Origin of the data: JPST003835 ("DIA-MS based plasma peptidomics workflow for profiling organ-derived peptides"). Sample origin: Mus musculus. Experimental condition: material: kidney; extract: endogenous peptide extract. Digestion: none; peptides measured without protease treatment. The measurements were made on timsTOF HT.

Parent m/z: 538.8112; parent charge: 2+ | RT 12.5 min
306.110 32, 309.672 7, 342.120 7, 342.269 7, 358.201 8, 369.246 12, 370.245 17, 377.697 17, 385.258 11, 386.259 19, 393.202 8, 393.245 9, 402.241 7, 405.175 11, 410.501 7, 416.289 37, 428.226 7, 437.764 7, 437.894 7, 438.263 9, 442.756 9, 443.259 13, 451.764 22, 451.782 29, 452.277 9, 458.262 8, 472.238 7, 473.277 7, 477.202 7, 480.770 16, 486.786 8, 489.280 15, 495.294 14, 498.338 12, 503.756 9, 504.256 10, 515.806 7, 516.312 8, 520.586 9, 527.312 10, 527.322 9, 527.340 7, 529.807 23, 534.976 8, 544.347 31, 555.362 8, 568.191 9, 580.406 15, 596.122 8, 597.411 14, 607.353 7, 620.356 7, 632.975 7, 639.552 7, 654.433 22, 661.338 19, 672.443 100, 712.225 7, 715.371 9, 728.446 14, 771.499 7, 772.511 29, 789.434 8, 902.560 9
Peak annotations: 416.289 y4, 544.347 y5, 672.443 y6, 771.499 y7, 386.259 y7 2+, 902.560 y8, 451.782 y8 2+, 495.294 y9 2+, 306.110 b3, 405.175 b4, 661.338 b6, 789.434 b7, 451.764 b8 2+, 527.322 y5-NH3, 443.259 y8-NH3 2+, 486.786 y9-NH3 2+, 442.756 b8-H2O 2+, 529.807 prec-H2O 2+, 370.245 internal QKL, 385.258 internal KQK
Best match: SSMVKQKLGV - very high, 99%
Modified residues: none | Molecular formula: C46H85N13O14S | Error: +1.7 ppm | Backbone bonds with an ion: 8 of 9 | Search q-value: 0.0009 | Protein: Synaptotagmin-like protein 4 (Sytl4, Q9R0Q1) | Protein's organism: Mus musculus | Neutral mass: 1075.608 Da | Order not shown by the fragments: G9-V10